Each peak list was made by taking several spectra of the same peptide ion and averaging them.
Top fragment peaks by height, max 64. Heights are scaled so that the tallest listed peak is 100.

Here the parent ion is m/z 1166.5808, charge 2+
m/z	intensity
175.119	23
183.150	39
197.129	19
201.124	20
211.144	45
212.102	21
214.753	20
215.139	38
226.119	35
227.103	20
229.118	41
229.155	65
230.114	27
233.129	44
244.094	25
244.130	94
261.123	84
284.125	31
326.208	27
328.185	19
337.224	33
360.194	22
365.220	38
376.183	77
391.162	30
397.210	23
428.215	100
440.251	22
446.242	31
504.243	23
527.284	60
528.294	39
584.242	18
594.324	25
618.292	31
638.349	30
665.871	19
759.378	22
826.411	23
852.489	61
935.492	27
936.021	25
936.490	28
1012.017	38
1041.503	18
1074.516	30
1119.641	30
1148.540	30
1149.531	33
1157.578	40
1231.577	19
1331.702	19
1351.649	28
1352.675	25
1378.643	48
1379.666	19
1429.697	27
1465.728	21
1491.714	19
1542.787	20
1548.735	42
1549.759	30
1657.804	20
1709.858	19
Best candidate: DLVASGQLGIFANGYWGHPAMK (good)
Calculated monoisotopic mass: 2331.1470 Da
Backbone bonds with an ion: 8 of 21
Source protein: Hydrogenase-2 large chain (hybC, P0ACE0)
Residues: 157-178
Protein's organism: Escherichia coli
Stretches of unproven order: D1-L2, A4-L8, A12-Y15, W16-H18, P19-K22
Matched peaks: 261.123: y2-NH3+, 1378.643: y12+, 1548.735: y14+, 229.118: b2+, 1157.578: precursor-H2O++, 446.242: y4+, 1549.759: y14+ 13C, 826.411: y7+, 201.124: a2+, 1231.577: y11+, 328.185: b3+, 1491.714: y13+, 1379.666: y12+ 13C

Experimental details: Species: Escherichia coli. Spectra were acquired by HCD fragmentation.